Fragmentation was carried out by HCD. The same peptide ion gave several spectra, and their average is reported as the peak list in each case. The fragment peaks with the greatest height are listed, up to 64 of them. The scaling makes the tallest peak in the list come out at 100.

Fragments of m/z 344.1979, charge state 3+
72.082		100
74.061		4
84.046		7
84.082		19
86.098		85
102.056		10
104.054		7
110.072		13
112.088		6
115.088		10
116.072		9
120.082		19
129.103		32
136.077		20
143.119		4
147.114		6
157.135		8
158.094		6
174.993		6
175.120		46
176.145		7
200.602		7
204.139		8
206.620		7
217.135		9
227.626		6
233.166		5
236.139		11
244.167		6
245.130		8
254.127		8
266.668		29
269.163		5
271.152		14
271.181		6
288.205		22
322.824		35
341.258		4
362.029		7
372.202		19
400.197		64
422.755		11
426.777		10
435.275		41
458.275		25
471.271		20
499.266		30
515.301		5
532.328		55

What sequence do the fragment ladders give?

The 3+ precursor ion, m/z 344.1979, has neutral mass 1029.572 Da.

y-ion ladder, read starting at the C-terminus, from H2O plus a proton (19.018):
y1 175.120: +156.102 = R
y2 288.205: +113.085 = L/I
y3 435.275: +147.070 = F
y4 532.328: +97.053 = P
From: last y ion; to: whole peptide (MH+); difference: 498.25 = a stretch of undetermined residues

b-ion series, N-terminus onward, starting at 1.007 (a proton):
b2 271.152: +270.145 = a gap, perhaps N + R
b3 400.197: +129.045 = E
b4 499.266: +99.069 = V

Combined: {270.145}EVPFLR. These steps give only the mass of each gap. L is written for L/I.

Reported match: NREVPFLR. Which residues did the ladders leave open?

NR weighs 270.144, for the gap of 270.145.
Calculated mass 1029.572 Da; observed 1029.572 Da.

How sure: confident
Interpreted peaks: y1 +R 175.12, y2 +L 288.21, y3 +F 435.28, y4 +P 532.33, y4(2+) 266.67, b2 +NR 271.15, b3 +E 400.20, b3(2+) 200.60, b4 +V 499.27, b6(2+) +PF 372.20, y1-17 158.09, y2-17 271.18, y4-17 515.30, b2-17 254.13, a4 471.27, int PF-28 217.14, int PF 245.13, V immonium 72.08, E-18 immonium 84.05, L/I immonium 86.10, E immonium 102.06, R-17 immonium 112.09, F immonium 120.08